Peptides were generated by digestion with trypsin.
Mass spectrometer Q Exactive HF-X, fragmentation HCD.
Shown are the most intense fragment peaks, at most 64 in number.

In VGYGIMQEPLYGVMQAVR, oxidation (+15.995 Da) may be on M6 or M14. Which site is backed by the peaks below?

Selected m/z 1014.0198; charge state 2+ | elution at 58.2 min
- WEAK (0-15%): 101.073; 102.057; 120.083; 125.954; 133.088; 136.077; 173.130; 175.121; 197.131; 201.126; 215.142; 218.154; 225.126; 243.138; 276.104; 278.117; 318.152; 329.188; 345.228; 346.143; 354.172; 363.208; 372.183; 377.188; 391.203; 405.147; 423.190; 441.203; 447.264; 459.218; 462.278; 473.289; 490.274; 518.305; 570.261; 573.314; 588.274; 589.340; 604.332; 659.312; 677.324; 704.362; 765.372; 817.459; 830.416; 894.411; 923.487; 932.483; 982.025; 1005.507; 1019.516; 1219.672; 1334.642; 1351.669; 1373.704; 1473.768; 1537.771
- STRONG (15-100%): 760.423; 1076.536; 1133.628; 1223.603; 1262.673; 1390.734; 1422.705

The fragment evidence, y7 at 760.423, y10 at 1133.628 and y11 at 1262.673, agrees with M6 but not with M14. It sits on M6: VGYGIM[+15.9949]QEPLYGVMQAVR.

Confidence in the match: 0.99
What each peak is:
immonium Q: 101.073
immonium E: 102.057
immonium Y: 136.077
y1: 175.121
int. M[+15.9949]Q: 276.104
int. GYG: 278.117
int. GIM[+15.9949]: 318.152
y3: 345.228
b4: 377.188
int. GYGI: 391.203
int. M[+15.9949]QE: 405.147
a5: 462.278
y4: 473.289
b5: 490.274
b6-CH4SO: 573.314
y5: 604.332
y7: 760.423
b7: 765.372
b8-CH4SO: 830.416
b8: 894.411
y8: 923.487
parent-CH4SO++: 982.025
parent-NH3++: 1005.507
y10: 1133.628
y11: 1262.673
y12-NH3: 1373.704
y12: 1390.734
y13-CH4SO: 1473.768
y13: 1537.771
Probably co-isolated: ELESFAQFGSDLDAATQAK [z=2] - y2 218.154, b2 243.138, b3 372.183, y4 447.264, b4 459.218, y6 589.340, b6 677.324, y7 704.362, y9 932.483, y10 1019.516, y11 1076.536, y12 1223.603, y13 1351.669, y14 1422.705